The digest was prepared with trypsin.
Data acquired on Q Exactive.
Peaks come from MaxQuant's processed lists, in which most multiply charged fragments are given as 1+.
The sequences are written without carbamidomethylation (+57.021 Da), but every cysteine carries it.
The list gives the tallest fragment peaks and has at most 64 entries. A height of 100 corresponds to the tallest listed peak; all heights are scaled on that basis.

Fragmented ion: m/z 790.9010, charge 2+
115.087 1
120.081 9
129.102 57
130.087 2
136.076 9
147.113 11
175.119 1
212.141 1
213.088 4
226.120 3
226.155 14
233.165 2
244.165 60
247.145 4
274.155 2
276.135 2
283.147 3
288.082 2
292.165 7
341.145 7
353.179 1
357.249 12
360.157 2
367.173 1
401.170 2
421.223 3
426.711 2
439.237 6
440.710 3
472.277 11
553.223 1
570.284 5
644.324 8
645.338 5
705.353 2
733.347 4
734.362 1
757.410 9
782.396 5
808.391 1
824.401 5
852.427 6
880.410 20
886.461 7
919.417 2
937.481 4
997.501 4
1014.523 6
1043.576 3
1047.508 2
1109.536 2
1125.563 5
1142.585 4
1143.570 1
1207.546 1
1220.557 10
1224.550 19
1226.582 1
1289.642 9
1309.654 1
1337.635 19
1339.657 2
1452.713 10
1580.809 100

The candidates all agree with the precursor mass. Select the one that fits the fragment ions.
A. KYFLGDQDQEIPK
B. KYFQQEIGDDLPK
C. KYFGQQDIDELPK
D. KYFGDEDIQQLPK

Answer: B, KYFQQEIGDDLPK.

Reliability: 0.99
Assignments: immonium F 120.081, y_1-H2O 129.102, y_1-NH3 130.087, immonium Y 136.076, y_1 147.113, y_2-H2O 226.155, y_2 244.165, b_2-H2O 274.155, int FQ 276.135, int GDD 288.082, b_2 292.165, y_3 357.249, int IGDD 401.170, b_3-H2O 421.223, b_3 439.237, y_4 472.277, y_5-NH3 570.284, y_6 644.324, y_7 757.410, precursor-NH3++ 782.396, b_6 824.401, y_8 886.461, b_7 937.481, y_9-NH3 997.501, y_9 1014.523, b_9 1109.536, y_10-NH3 1125.563, y_10 1142.585, b_10-NH3 1207.546, b_10 1224.550, y_11 1289.642, b_11 1337.635, y_12 1452.713, precursor 1580.809